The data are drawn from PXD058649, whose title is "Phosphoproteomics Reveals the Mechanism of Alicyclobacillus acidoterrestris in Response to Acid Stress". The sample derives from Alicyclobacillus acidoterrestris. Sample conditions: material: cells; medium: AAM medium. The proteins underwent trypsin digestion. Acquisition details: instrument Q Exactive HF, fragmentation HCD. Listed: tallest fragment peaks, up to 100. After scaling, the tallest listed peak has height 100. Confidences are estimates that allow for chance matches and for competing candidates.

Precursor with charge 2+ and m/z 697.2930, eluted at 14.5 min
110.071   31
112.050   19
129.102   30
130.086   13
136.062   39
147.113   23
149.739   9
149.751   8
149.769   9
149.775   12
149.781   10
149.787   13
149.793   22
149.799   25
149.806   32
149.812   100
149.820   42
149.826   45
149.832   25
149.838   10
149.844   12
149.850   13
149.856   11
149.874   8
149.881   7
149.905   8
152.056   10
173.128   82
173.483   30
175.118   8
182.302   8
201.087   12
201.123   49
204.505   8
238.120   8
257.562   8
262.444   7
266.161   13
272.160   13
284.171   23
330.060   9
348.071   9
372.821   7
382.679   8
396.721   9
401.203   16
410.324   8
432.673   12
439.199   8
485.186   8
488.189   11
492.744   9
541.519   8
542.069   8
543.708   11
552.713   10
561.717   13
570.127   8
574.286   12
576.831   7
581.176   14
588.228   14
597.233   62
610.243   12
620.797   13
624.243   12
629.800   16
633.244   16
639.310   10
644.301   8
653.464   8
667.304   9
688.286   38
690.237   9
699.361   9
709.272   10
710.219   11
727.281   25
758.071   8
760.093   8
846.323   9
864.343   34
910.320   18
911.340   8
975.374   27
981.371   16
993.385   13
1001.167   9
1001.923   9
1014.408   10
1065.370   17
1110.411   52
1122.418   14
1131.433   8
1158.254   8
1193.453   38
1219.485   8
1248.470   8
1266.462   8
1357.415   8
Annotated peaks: 110.071: imm. H | 129.102: y1-H2O+ | 130.086: y1-NH3+ | 147.113: y1+ | 173.128: a2+ | 201.087: internal-AE | 201.123: b2+ | 266.161: y2-H2O+ | 272.160: b3+ | 284.171: y2+ | 401.203: b4+ | 432.673: y6++ | 488.189: y7-H2O++ | 552.713: y8-H2O++ | 561.717: y8++ | 581.176: internal-EHY[+79.9663]A | 588.228: y9-H2O++ | 597.233: y9++ | 624.243: b10++ | 639.310: a6+ | 667.304: b6+ | 688.286: precursor-H2O++ | 709.272: y5-H2O+ | 727.281: y5+ | 846.323: y6-H2O+ | 864.343: y6+ | 975.374: y7-H2O+ | 981.371: b8+ | 993.385: y7+ | 1110.411: b9+ | 1122.418: y8+ | 1193.453: y9+
Candidates:
1) SLAEEHY[+79.9663]AEHK	99%
PTMs: phosphorylation on Y7
Chemical formula: C57H85N16O23P
Theoretical neutral mass: 1392.5711 Da
Share of listed intensity explained: 45%
From protein: Nucleoside diphosphate kinase (ndk, A0A9E6ZJF5)
Taxon: Alicyclobacillus acidoterrestris
Precursor neutral mass: 1392.571 Da
Termini: one end was not made by the enzyme
Residues the ladder does not order: S1-L2, Y7-A8